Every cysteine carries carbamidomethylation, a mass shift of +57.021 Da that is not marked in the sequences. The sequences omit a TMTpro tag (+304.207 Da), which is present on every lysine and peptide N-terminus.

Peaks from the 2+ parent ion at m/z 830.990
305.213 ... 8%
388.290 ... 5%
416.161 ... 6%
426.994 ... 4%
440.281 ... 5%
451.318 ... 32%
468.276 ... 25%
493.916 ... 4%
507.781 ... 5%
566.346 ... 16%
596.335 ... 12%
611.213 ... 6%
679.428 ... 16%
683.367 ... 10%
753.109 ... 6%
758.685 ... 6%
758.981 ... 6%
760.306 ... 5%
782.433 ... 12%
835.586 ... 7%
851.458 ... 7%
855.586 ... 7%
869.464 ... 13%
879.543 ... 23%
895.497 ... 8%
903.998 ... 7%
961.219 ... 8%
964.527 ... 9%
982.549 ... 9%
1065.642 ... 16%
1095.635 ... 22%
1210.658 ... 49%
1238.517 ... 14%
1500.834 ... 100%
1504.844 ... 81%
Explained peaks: 305.213 (whole tag), 451.318 (y1), 468.276 (b1), 566.346 (y2), 596.335 (b2), 679.428 (y3), 683.367 (b3), 782.433 (b4), 851.458 (b5-18), 869.464 (b5), 879.543 (y5), 982.549 (b6), 1065.642 (y7), 1095.635 (b7), 1210.658 (b8)
Best match: YQSVSLLDK
Confidence: near certain, 99%
Alternatives: none in contention
Formula: C63[13C]14H127N13[15N]4O22
Calculated monoisotopic mass: 1659.9693 Da
Cleavages seen: 8 of 8
Species: Homo sapiens
Neutral mass: 1659.965 Da
Order taken from the database: none

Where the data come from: The sample under study is from Homo sapiens. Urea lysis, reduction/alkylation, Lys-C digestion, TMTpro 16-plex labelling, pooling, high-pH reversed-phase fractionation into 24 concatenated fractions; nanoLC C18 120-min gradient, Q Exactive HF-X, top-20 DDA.